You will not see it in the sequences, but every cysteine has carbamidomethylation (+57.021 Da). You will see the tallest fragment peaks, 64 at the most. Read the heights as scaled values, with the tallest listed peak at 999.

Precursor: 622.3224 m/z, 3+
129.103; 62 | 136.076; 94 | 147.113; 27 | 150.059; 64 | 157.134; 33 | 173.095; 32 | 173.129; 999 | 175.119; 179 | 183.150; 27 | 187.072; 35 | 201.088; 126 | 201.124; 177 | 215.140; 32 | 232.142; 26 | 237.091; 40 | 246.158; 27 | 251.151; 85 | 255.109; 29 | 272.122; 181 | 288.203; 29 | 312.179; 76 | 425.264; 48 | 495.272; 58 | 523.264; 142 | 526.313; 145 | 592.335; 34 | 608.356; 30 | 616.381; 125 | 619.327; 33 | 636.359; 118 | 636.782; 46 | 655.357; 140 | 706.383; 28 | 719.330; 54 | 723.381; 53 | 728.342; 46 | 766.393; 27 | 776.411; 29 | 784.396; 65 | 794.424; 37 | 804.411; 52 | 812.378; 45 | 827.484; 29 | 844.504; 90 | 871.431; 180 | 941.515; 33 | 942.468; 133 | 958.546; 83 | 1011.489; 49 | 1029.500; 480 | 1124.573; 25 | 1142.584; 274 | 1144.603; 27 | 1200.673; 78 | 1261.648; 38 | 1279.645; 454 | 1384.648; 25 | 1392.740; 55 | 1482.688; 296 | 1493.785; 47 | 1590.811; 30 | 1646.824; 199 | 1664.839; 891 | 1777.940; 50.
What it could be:
1. SLGNTLHLSASEETIHR: 99%
Modifications: none | Molecular formula: C78H129N25O28 | Calculated mass: 1863.9439 Da | Explained intensity: 67% | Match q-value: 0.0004
Ions assigned: 175.119 -> y1 +R | 312.179 -> y2 +H | 425.264 -> y3 +I | 526.313 -> y4 +T | 655.357 -> y5 +E | 784.396 -> y6 +E | 871.431 -> y7 +S | 942.468 -> y8 +A | 1029.500 -> y9 +S | 1142.584 -> y10 +L | 1279.645 -> y11 +H | 1392.740 -> y12 +L | 1493.785 -> y13 +T | 804.411 -> y14^2+ +N | 1664.839 -> y15 +G | 1777.940 -> y16 +L | 201.124 -> b2 +SL | 723.381 -> b7 | 766.393 -> y6-18 | 1011.489 -> y9-18 | 1124.573 -> y10-18 | 1646.824 -> y15-18 | 173.129 -> a2 | 215.140 -> internal TL | 251.151 -> internal LH

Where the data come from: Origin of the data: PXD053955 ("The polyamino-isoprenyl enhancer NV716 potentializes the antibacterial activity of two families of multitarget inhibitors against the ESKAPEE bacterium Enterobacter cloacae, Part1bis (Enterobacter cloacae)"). Taxonomy: Enterobacter cloacae. Experimental condition: strain: ATCC 23355; material: cell lysate; extract: streptavidin enrichment of click-labelled proteins. Cleaved with trypsin. Instrument used: Q Exactive Plus. Note that fragments of known charge are reported as if singly charged.